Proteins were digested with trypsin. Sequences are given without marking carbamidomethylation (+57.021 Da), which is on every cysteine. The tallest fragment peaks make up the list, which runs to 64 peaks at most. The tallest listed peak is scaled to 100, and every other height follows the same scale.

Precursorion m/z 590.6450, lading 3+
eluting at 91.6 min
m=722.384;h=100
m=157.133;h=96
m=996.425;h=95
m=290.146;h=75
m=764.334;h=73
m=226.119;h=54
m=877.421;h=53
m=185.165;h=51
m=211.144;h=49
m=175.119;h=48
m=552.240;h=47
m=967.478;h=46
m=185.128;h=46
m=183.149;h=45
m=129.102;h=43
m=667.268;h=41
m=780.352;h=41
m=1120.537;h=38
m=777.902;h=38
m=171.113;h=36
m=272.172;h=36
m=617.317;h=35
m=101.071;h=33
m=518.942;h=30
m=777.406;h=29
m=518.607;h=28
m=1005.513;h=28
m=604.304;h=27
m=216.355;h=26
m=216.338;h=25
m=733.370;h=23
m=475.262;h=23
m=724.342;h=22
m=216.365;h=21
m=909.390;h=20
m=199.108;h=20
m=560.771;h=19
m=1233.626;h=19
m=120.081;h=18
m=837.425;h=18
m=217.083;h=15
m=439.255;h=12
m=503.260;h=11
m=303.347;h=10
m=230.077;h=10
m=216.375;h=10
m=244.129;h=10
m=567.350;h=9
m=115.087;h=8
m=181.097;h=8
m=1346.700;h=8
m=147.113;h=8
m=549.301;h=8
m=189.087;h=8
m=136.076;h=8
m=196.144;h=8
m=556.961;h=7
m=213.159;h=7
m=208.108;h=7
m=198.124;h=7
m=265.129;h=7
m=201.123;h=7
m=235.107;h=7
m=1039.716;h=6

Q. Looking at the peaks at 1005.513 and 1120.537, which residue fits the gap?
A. Here the gap is 115.024, a match for aspartate (D) with its residue mass of 115.027.

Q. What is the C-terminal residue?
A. That is arginine (R).

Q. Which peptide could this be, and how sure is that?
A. TPQPIIDKLCETAQR
Posterior probability: 99%
Other contenders: none in contention

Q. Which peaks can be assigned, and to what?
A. {"imm. Q": 101.071, "a2": 171.113, "y1": 175.119, "b2-H2O": 181.097, "b2": 199.108, "PIID internal": 439.255, "y4": 475.262, "y8^2": 503.260, "y14^3": 556.961, "y9^2": 560.771, "PIIDK internal": 567.350, "y5": 604.304, "y10^2": 617.317, "y12^2": 722.384, "y6": 764.334, "y13-H2O^2": 777.406, "y13-NH3^2": 777.902, "y7": 877.421, "y8": 1005.513, "y9": 1120.537, "y10": 1233.626, "y11": 1346.700}